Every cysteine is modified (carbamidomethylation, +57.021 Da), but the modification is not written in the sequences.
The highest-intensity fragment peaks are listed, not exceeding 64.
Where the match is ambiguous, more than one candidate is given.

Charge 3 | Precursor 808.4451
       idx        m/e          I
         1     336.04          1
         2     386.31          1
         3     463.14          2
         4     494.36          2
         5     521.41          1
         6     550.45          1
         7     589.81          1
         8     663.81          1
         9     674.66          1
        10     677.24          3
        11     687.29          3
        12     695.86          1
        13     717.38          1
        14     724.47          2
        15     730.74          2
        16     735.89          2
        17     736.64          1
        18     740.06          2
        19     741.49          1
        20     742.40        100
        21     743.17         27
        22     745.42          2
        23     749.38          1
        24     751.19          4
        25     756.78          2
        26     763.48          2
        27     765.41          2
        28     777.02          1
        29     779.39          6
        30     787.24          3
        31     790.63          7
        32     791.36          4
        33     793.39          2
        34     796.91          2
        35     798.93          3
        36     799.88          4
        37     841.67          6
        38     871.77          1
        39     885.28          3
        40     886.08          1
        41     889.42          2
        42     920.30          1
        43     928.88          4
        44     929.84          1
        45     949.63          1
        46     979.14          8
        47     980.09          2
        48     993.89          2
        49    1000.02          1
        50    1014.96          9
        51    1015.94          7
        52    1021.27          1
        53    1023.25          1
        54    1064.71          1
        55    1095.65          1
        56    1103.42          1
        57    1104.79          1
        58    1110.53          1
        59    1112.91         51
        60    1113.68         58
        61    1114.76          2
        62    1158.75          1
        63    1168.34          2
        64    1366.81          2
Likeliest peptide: AQPVATSSVSTEHEKKQVEVLR
Confidence: 99%
Monoisotopic mass: 2422.2816 Da; Explained intensity: 46%; Observed mass: 2422.313 Da; Order not fixed by the main ion series: A1-Q2, P3-V4, T6-S7, S8-R22
Assigned peaks:
b_8-H2O 724.47
b_8 or y_20^3+ 742.40
y_15^2+ 885.28
y_17^2+ 979.14
y_18^2+ 1014.96
y_20^2+ 1112.91

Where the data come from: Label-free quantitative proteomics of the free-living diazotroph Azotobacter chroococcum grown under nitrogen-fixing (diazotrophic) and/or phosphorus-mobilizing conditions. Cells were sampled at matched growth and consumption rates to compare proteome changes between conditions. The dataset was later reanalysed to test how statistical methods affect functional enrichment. Cleaved with trypsin. The instrument in this experiment was Orbitrap Fusion; ions were fragmented by CID. Fragment tolerance: 0.5 m/z.